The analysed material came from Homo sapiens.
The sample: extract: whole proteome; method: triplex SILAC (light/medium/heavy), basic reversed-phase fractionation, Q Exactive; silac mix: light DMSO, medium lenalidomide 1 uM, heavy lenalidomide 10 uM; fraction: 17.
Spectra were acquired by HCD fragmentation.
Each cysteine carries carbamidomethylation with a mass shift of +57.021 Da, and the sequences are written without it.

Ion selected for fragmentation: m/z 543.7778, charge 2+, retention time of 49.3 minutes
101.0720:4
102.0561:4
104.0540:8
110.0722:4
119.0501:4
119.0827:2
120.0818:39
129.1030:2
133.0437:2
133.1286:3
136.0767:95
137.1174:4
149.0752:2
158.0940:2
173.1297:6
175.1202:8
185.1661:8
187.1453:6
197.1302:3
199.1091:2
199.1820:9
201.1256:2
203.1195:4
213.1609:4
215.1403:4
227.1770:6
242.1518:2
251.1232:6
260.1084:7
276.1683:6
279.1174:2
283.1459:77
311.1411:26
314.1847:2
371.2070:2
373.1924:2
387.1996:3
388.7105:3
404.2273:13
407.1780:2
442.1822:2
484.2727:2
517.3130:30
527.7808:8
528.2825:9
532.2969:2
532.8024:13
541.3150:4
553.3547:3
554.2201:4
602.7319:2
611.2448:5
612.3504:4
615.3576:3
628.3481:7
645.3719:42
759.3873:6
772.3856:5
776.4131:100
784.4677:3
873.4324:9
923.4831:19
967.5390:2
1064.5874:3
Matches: {"YFMQLQTR": 0.99}
Modifications: none
Formula: C49H75N13O13S
Mass error: +7.6 ppm
Intensity explained: 76%
Bond coverage: 7 of 7
Protein's organism: Homo sapiens
Measured neutral mass: 1085.541 Da
Matched peaks:
101.0720:4 imm(Q)
102.0561:4 none
104.0540:8 imm(M)
110.0722:4 none
119.0501:4 none
119.0827:2 none
120.0818:39 imm(F)
129.1030:2 none
133.0437:2 none
133.1286:3 none
136.0767:95 imm(Y)
137.1174:4 none
149.0752:2 none
158.0940:2 y1-NH3
173.1297:6 none
175.1202:8 y1
185.1661:8 none
187.1453:6 none
197.1302:3 none
199.1091:2 none
199.1820:9 none
201.1256:2 none
203.1195:4 none
213.1609:4 none
215.1403:4 none
227.1770:6 none
242.1518:2 int. QL
251.1232:6 int. FM-CO
260.1084:7 int. MQ
276.1683:6 y2
279.1174:2 int. FM
283.1459:77 a2
311.1411:26 b2
314.1847:2 y5-H2O++
371.2070:2 none
373.1924:2 int. MQL
387.1996:3 y3-NH3
388.7105:3 y6++
404.2273:13 y3
407.1780:2 int. FMQ
442.1822:2 b3
484.2727:2 none
517.3130:30 y4
527.7808:8 none
528.2825:9 none
532.2969:2 none
532.8024:13 none
541.3150:4 none
553.3547:3 none
554.2201:4 none
602.7319:2 none
611.2448:5 none
612.3504:4 none
615.3576:3 none
628.3481:7 y5-NH3
645.3719:42 y5
759.3873:6 y6-NH3
772.3856:5 none
776.4131:100 y6
784.4677:3 none
873.4324:9 none
923.4831:19 y7
967.5390:2 none
1064.5874:3 none